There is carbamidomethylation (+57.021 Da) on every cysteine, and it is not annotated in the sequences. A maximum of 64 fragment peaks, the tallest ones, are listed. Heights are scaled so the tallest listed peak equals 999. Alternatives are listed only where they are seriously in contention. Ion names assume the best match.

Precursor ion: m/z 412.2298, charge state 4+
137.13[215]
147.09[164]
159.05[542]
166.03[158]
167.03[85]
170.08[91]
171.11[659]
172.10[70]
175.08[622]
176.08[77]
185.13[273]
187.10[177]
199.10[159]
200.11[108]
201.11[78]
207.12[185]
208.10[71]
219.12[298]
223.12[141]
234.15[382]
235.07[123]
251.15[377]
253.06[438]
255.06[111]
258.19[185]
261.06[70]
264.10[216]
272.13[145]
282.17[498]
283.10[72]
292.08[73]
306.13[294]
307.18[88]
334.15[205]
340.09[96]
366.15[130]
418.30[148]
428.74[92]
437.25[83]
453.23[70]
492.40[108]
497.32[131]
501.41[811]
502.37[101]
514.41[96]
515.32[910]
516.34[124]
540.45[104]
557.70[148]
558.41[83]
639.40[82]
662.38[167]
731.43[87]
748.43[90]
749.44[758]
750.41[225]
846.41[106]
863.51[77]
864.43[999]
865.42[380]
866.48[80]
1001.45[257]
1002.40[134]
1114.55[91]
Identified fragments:
185.13  y1 +R(+10)
282.17  y2 +P
418.30  y3 +K(+8)
515.32  y4 +P
258.19  y4²⁺
662.38  y5 +F
749.44  y6 +S
864.43  y7 +D
1001.45  y8 +H
501.41  y8²⁺
1114.55  y9 +L
199.10  b2 +VV
497.32  y4-H2O
846.41  y7-H2O
171.11  a2
731.43  b12²⁺ or y6-H2O
159.05  imm(W)
516.34  y4 iso1
750.41  y6 iso1
865.42  y7 iso1
1002.40  y8 iso1
Putative peptide: VVFWLHDSFPK(+8)PR(+10)
Reliability: confident, 99%
PTMs: a heavy SILAC label on K11 and a heavy SILAC label on R13
Theoretical neutral mass: 1644.8896 Da
Precursor error: +0.3 ppm
Protein: Protein ENL (MLLT1, Q03111)
Protein positions: 51-63
Neutral mass: 1644.890 Da

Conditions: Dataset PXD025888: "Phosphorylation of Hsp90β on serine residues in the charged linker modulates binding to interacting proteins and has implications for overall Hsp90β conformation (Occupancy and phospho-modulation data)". organism=Homo sapiens. The instrument was Orbitrap Fusion. The fragment scans are low resolution (about ±0.5 m/z).